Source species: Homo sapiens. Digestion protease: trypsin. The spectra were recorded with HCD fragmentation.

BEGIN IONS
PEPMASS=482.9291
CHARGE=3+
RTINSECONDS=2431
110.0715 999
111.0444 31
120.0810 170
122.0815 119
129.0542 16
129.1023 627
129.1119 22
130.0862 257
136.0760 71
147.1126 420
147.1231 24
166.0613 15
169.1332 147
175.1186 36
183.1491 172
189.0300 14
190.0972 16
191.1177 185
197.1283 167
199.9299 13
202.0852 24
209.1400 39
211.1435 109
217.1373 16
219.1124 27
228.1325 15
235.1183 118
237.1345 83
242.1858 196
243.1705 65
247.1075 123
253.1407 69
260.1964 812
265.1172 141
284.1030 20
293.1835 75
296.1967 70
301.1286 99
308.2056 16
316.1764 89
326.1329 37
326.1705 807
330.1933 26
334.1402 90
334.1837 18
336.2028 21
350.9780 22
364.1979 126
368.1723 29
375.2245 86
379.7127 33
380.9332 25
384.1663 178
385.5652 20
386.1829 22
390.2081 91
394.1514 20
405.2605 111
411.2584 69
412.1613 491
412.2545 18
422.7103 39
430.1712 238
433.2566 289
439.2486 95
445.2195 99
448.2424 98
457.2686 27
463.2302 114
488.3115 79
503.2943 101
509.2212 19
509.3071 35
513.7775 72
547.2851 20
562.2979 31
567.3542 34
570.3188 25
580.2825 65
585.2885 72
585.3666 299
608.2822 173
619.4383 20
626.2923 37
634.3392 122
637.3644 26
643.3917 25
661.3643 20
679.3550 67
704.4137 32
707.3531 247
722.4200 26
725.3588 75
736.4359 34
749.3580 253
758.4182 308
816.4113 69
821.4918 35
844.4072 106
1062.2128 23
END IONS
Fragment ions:
* 147.1126 = y1
* 260.1964 = y2
* 375.2245 = y3
* 488.3115 = y4
* 293.1835 = y5^2
* 722.4200 = y6
* 821.4918 = y7
* 509.3071 = y9^2
* 430.1712 = b3
* 626.2923 = b5
* 725.3588 = b6
* 129.1023 = y1-H2O
* 130.0862 = y1-NH3
* 242.1858 = y2-H2O
* 243.1705 = y2-NH3
* 567.3542 = y5-H2O
* 704.4137 = y6-H2O
* 412.1613 = b3-H2O
* 608.2822 = b5-H2O
* 707.3531 = b6-H2O
* 844.4072 = b7-H2O
* 422.7103 = b7-H2O^2
* 585.2885 = b10-H2O^2
* 265.1172 = a2
* 169.1332 = int(PV-CO)
* 183.1491 = int(PL-CO)
* 197.1283 = int(PV)
* 209.1400 = int(VH-CO)
* 211.1435 = int(PL)
* 235.1183 = int(HP)
* 237.1345 = int(VH)
* 296.1967 = int(PVV)
* 301.1286 = int(YH)
* 326.1705 = int(PLD)
* 336.2028 = int(VVH)
* 433.2566 = int(HPVV)
* 463.2302 = int(HPLD)
* 643.3917 = int(PVVHPL)
* 110.0715 = imm(H)
* 136.0760 = imm(Y)
Proposed peptides:
#1 Q[+0.9840]YHPVVHPLDLK	0.99
Modifications: deamidation on Q1
Theoretical neutral mass: 1445.7667 Da
Source protein: Kinetochore-associated protein NSL1 homolog (NSL1, Q96IY1)
Residues: 150-161
Protein's organism: Homo sapiens
Observed mass: 1445.765 Da
Order not shown by the fragments: Q1-H3, P4-V5